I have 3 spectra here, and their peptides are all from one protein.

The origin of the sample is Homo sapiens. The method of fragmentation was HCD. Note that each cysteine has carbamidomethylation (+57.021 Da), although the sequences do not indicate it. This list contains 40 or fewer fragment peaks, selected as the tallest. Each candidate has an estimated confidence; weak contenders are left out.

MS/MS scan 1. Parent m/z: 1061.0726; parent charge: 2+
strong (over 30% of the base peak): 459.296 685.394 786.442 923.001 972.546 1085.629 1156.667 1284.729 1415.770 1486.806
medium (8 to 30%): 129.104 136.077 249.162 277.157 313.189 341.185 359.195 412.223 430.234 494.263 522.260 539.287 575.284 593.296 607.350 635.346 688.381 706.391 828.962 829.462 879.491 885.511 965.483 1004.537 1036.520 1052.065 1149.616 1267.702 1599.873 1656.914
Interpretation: IYSTGLAMQALSVTPEPSKK
Confidence: 99%
Fragment annotation: 459.296: y4, 685.394: y6, 786.442: y7, 885.511: y8, 972.546: y9, 1085.629: y10, 1156.667: y11, 1284.729: y12, 1415.770: y13, 1486.806: y14, 1656.914: y16, 828.962: y16 2+, 879.491: y17 2+, 923.001: y18 2+, 1004.537: y19 2+, 277.157: b2, 522.260: b5, 635.346: b6, 965.483: b9, 1036.520: b10, 1149.616: b11, 129.104: y1-H2O, 1267.702: y12-NH3, 249.162: a2, 494.263: a5, 607.350: a6, 1052.065: parent-H2O 2+, 313.189: int(QAL), 359.195: int(STGL), 539.287: int(PEPSK), 136.077: imm(Y), 829.462: y16 2+ isotope

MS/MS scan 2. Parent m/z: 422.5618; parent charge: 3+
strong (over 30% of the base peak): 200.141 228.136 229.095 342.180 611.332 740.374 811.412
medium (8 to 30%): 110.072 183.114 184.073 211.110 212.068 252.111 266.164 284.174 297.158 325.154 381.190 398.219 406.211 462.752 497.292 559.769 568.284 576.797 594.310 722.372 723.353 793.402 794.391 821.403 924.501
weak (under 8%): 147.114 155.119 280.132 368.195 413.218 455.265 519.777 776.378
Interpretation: INNIAENVNHK
Confidence: 99%
Fragment annotation: 147.114: y1, 284.174: y2, 398.219: y3, 497.292: y4, 611.332: y5, 740.374: y6, 811.412: y7, 406.211: y7 2+, 924.501: y8, 462.752: y8 2+, 519.777: y9 2+, 576.797: y10 2+, 228.136: b2, 342.180: b3, 455.265: b4, 266.164: y2-H2O, 381.190: y3-NH3, 594.310: y5-NH3, 723.353: y6-NH3, 793.402: y7-H2O, 794.391: y7-NH3, 568.284: y10-NH3 2+, 211.110: b2-NH3, 325.154: b3-NH3, 200.141: a2, 229.095: int(NN), 252.111: int(NH), 413.218: int(NNIA), 110.072: imm(H)

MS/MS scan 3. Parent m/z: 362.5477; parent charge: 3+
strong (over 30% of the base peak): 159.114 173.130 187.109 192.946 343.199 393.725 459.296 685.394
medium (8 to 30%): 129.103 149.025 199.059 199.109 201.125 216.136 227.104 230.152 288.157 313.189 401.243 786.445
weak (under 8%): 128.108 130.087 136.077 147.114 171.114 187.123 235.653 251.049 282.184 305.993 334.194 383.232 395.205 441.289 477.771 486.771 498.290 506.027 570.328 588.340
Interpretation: LSVTPEPSKK
Confidence: 99%
Fragment annotation: 147.114: y1, 459.296: y4, 230.152: y4 2+, 588.340: y5, 685.394: y6, 343.199: y6 2+, 786.445: y7, 393.725: y7 2+, 486.771: y9 2+, 201.125: b2, 401.243: b4, 129.103: y1-H2O, 130.087: y1-NH3, 441.289: y4-H2O, 570.328: y5-H2O, 334.194: y6-H2O 2+, 477.771: y9-H2O 2+, 282.184: b3-H2O, 383.232: b4-H2O, 173.130: a2, 159.114: int(SV-CO), 171.114: int(TP-CO), 187.109: int(SV), 199.109: int(TP), 216.136: int(SK), 227.104: int(PE), 288.157: int(SVT), 313.189: int(PSK)

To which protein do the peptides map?
Cobalamin binding intrinsic factor (CBLIF, P27352).

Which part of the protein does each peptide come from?
IYSTGLAMQALSVTPEPSKK (223-242), LSVTPEPSKK (233-242), INNIAENVNHK (373-383).

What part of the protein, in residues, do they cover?
7%, that is 31 of 417 residues.